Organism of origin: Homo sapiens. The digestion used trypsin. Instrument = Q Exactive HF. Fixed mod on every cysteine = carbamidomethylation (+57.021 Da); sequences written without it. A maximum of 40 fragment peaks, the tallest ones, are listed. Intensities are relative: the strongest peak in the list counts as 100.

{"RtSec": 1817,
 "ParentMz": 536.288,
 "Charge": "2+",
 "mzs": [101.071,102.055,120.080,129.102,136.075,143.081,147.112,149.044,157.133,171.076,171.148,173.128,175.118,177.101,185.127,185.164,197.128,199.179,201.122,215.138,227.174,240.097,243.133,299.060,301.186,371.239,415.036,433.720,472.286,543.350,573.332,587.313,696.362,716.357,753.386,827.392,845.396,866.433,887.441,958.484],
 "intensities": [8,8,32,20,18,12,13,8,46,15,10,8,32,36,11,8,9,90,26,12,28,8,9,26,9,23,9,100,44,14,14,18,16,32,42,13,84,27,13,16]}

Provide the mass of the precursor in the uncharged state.
Take the m/z, subtract 1.00728, multiply what remains by 2, and you get 1070.561 Da.

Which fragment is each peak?
175.118 -> y1 +R, 371.239 -> y3 +PV, 472.286 -> y4 +T, 587.313 -> y5 +D, 716.357 -> y6 +E, 845.396 -> y7 +Q[Deamidated], 958.484 -> y8 +L, 227.174 -> b2 +LL, 827.392 -> y7-H2O, 199.179 -> a2, 102.055 -> E immonium

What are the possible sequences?
1. LLQ[Deamidated]EDTPVR, 0.99

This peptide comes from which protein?
Isoform 3 of Periostin (POSTN, Q15063-3), residues 752 to 760.

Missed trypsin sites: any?
Missed sites: 0.

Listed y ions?
y1, y3, y4, y5, y6, y7 and y8.

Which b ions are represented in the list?
b2.